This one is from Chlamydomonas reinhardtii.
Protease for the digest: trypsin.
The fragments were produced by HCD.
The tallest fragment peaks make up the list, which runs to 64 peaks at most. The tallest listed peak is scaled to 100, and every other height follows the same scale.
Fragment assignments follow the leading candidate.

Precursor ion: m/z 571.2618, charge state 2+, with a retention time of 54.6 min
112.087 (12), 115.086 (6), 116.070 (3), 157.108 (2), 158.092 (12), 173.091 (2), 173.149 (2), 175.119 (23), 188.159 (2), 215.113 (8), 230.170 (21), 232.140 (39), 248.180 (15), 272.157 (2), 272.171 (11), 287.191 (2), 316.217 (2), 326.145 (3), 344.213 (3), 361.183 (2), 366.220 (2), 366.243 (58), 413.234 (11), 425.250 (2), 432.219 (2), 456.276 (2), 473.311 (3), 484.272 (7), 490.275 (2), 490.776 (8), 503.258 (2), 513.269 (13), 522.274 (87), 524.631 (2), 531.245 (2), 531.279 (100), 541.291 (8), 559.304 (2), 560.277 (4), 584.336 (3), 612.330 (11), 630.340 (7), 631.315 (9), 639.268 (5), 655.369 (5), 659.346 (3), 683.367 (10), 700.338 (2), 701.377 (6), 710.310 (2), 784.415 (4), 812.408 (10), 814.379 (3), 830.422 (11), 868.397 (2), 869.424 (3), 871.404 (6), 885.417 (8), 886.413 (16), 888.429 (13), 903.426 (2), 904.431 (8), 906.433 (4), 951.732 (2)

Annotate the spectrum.
| m/z | ion |
|---|---|
| 175.119 | y1 |
| 232.140 | y2 |
| 361.183 | y3 |
| 432.219 | y4 |
| 503.258 | y5 |
| 560.277 | y6 |
| 631.315 | y7 |
| 287.191 | b1 |
| 344.213 | b2 |
| 639.268 | b5 |
| 710.310 | b6 |
| 157.108 | y1-18 |
| 158.092 | y1-17 |
| 215.113 | y2-17 |
| 700.338 | y8-98 |
| 413.234 | b3-98 |
| 484.272 | b4-98 |
| 541.291 | b5-98 |
| 612.330 | b6-98 |
| 683.367 | b7-98 |
| 812.408 | b8-98 |
| 869.424 | b9-98 |
| 316.217 | a2 |
| 522.274 | parent-98(2+) |
| 112.087 | Imm-R-17 |
| 230.170 | cleaved tag |

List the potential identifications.
(tmt)-GGS(ph)AGAAEGR
How sure: 0.99